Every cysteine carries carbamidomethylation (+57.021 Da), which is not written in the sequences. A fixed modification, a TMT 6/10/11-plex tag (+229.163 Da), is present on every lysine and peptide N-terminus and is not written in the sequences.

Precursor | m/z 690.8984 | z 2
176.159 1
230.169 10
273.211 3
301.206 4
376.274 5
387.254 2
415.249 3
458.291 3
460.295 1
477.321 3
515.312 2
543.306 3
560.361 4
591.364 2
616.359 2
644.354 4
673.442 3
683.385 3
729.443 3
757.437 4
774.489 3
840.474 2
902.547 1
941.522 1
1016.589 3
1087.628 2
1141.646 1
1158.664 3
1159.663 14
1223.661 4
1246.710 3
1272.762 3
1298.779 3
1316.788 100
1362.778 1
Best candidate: ANQTLM[Oxidation]TK - confident
Calculated monoisotopic mass: 1379.7848 Da | Precursor error: -1.9 ppm | Matched intensity: 31% | Bond coverage: 7 of 7 | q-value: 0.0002 | Measured neutral mass: 1379.782 Da
Fragment ions:
mz,ion
230.17,cleaved tag
273.21,a1
301.21,b1
376.27,y1
387.25,a2
415.25,b2
460.30,y2-NH3
477.32,y2
515.31,a3
543.31,b3
560.36,y3-CH4SO
616.36,a4
644.35,b4
673.44,y4-CH4SO
729.44,a5
757.44,b5
774.49,y5-CH4SO
840.47,b6-CH4SO
902.55,y6-CH4SO
941.52,b7-CH4SO
1016.59,y7-CH4SO

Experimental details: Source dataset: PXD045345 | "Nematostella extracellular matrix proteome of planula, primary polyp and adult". Species: Nematostella vectensis. Recorded for this sample: material: decellularized mesoglea (extracellular matrix). Digestion of the proteins employed trypsin. Instrument = Q Exactive.